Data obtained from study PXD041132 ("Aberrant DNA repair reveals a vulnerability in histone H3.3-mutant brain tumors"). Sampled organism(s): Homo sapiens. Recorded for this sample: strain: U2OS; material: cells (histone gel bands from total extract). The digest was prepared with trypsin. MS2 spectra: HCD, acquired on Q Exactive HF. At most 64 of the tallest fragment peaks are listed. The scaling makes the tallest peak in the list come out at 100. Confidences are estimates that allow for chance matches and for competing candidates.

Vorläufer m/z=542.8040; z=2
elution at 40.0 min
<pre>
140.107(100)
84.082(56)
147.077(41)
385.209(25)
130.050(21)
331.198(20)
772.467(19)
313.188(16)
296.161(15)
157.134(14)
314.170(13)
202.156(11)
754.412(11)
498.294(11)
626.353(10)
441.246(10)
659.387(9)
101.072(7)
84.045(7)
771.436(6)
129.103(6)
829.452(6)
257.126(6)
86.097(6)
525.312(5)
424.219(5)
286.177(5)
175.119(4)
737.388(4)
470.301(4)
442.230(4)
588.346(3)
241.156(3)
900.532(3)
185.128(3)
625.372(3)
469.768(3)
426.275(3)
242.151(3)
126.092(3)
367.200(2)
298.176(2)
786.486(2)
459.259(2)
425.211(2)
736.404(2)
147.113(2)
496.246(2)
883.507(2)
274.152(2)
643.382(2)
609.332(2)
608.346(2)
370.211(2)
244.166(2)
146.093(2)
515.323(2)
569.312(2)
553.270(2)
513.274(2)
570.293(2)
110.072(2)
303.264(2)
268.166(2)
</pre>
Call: [+56.0262]-KEALQQK[+56.0262]Q - 0.60 / K[+56.0262]EALQQK[+56.0262]Q - 0.25 / none of these - 0.15
The doubt is over which residue is modified.
Organism: Homo sapiens
Fragment assignments, taking the likeliest candidate: 84.045 [Imm-E-H2O] | 84.082 [Imm-K-NH3] | 86.097 [Imm-L/I] | 101.072 [Imm-Q] | 130.050 [y1-NH3] | 147.077 [y1] | 157.134 [a1] | 185.128 [b1] | 242.151 [int(LQ)] | 257.126 [int(QQ)] | 286.177 [a2] | 296.161 [b2-H2O] | 313.188 [y2-H2O] | 314.170 [b2] | 331.198 [y2] | 367.200 [b3-H2O] | 370.211 [int(LQQ)] | 385.209 [b3] | 441.246 [y3-H2O] | 442.230 [y3-NH3] | 459.259 [y3] | 469.768 [b7 2+] | 470.301 [a4] | 498.294 [b4] | 570.293 [y4-NH3] | 608.346 [b5-H2O] | 609.332 [b5-NH3] | 626.353 [b5] | 736.404 [b6-H2O] | 737.388 [b6-NH3] | 754.412 [b6] | 771.436 [y6]